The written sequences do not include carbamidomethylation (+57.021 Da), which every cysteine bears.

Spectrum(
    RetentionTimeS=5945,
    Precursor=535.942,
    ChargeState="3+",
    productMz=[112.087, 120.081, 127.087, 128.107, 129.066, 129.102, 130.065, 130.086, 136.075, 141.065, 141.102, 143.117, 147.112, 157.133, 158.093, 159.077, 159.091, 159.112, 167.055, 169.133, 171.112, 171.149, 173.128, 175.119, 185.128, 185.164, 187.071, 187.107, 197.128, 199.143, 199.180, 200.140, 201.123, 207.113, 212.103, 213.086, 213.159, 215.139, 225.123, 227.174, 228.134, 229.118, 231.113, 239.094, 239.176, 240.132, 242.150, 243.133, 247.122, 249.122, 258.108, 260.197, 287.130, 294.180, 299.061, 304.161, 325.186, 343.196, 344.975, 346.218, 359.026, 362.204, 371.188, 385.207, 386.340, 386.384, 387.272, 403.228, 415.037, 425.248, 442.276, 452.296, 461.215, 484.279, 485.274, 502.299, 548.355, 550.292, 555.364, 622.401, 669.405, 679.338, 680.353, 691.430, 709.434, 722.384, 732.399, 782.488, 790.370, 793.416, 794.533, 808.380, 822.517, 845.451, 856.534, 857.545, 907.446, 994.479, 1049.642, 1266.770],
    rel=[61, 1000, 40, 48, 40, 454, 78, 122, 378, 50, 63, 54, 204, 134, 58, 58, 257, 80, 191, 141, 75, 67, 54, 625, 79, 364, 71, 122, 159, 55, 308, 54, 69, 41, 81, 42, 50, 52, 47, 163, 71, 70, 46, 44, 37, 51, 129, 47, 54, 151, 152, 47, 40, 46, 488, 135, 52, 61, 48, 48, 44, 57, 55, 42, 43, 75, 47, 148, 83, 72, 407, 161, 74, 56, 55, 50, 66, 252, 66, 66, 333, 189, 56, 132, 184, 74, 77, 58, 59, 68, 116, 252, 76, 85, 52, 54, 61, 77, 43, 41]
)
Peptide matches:
* ADALQLSVEEFVER: almost certain
PTMs: none
Molecular formula: C70H112N18O25
Calculated mass: 1604.8046 Da
Explained intensity: 28%
Protein: Bifunctional arginine demethylase and lysyl-hydroxylase JMJD6 (JMJD6, Q6NYC1)
Residues the ladder does not order: A1-D2, Q5-L6
Matched peaks: 175.12 is y_1 +R | 304.16 is y_2 +E | 403.23 is y_3 +V | 550.29 is y_4 +F | 679.34 is y_5 +E | 808.38 is y_6 +E | 907.45 is y_7 +V | 994.48 is y_8 +S | 187.07 is b_2 +AD | 258.11 is b_3 +A | 371.19 is b_4 +L | 158.09 is y_1-NH3 | 287.13 is y_2-NH3 | 790.37 is y_6-H2O | 159.08 is a_2 | 343.20 is a_4 | 112.09 is immonium R-NH3 | 120.08 is immonium F

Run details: organism=Homo sapiens. The digesting enzyme was trypsin. For these measurements the instrument was Q Exactive and fragmentation was done by HCD.